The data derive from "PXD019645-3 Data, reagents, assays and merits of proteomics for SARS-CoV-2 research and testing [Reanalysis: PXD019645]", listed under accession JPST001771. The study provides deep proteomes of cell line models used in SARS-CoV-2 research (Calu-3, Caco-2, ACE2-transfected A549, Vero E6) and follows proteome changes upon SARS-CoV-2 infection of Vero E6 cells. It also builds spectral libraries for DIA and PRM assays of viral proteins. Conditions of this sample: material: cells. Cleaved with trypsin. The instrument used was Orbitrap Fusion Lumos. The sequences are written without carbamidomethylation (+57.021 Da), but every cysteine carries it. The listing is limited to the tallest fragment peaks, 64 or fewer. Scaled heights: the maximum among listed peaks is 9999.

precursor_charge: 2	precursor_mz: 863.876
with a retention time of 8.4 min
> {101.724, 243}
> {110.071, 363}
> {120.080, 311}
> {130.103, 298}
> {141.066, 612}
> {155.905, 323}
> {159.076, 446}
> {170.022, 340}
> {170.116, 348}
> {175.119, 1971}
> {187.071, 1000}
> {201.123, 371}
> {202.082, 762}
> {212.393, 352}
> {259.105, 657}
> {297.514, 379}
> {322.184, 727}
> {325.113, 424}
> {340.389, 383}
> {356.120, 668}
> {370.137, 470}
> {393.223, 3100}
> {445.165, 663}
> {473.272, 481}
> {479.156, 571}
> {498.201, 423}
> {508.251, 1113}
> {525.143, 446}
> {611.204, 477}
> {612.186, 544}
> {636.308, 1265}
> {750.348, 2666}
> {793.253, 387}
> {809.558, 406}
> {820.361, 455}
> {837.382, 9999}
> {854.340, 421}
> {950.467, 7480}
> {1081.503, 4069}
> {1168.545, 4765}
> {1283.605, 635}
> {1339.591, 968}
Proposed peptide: ADSNGNSMLSNQDAFR
Conf.: 99%
Mods: none
Elemental formula: C68H107N23O28S
Theoretical neutral mass: 1725.7377 Da
Intensity explained: 82%
Bond coverage: 13 of 15
Residues whose order the peaks leave open: A1-D2, S3-N4
Ion assignments:
| m/z | ion |
|---|---|
| 120.080 | imm. F |
| 159.076 | a2 |
| 175.119 | y1 |
| 187.071 | b2 |
| 201.123 | int. LS |
| 202.082 | int. SN |
| 259.105 | int. SNG |
| 322.184 | y2 |
| 370.137 | b4-18 |
| 393.223 | y3 |
| 445.165 | b5 |
| 508.251 | y4 |
| 636.308 | y5 |
| 750.348 | y6 |
| 820.361 | y7-17 |
| 837.382 | y7 |
| 950.467 | y8 |
| 1081.503 | y9 |
| 1168.545 | y10 |
| 1339.591 | y12 |